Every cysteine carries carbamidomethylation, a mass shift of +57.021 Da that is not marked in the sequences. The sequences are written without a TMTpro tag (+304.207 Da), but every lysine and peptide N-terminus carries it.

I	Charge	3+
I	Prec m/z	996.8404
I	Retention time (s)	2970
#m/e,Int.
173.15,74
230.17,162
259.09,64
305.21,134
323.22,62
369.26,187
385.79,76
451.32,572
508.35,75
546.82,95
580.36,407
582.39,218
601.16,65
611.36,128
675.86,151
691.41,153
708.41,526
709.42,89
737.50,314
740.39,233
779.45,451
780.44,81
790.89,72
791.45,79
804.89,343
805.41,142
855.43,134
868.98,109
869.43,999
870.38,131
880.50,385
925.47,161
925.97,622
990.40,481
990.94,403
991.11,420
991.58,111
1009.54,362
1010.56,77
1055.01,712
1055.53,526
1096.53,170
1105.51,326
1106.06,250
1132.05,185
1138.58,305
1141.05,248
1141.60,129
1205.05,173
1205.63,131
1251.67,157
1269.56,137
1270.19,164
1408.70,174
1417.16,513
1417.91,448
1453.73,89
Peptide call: KPEEEEEEELEETAQEK, very strong, 99%
Modified residues: only the fixed ones; Error: -9.6 ppm; Intensity explained: 55%; Bond coverage: 13 of 16; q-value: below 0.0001; Protein: U3 small nucleolar RNA-interacting protein 2 (RRP9, O43818); Residues: 62-78; Species: Homo sapiens
Marked peaks: internal EE at 259.09, whole tag at 305.21, b1^2 at 369.26, y1 at 451.32, b4^2 at 546.82, y2 at 580.36, b5^2 at 611.36, b6^2 at 675.86, y3 at 708.41, b1 at 737.50, b7^2 at 740.39, y4 at 779.45, b9^2 at 869.43, y5 at 880.50, b10^2 at 925.97, y6 at 1009.54, b12^2 at 1055.01, b13-H2O^2 at 1096.53, b13^2 at 1105.51, b14-H2O^2 at 1132.05, y7 at 1138.58, b14^2 at 1141.05, y8 at 1251.67

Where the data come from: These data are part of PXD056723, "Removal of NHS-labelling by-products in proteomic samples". Species listed for the study: Homo sapiens and Bos taurus. Proteins were proteolysed with trypsin. Fragment spectra were generated by HCD and measured on Orbitrap Ascend.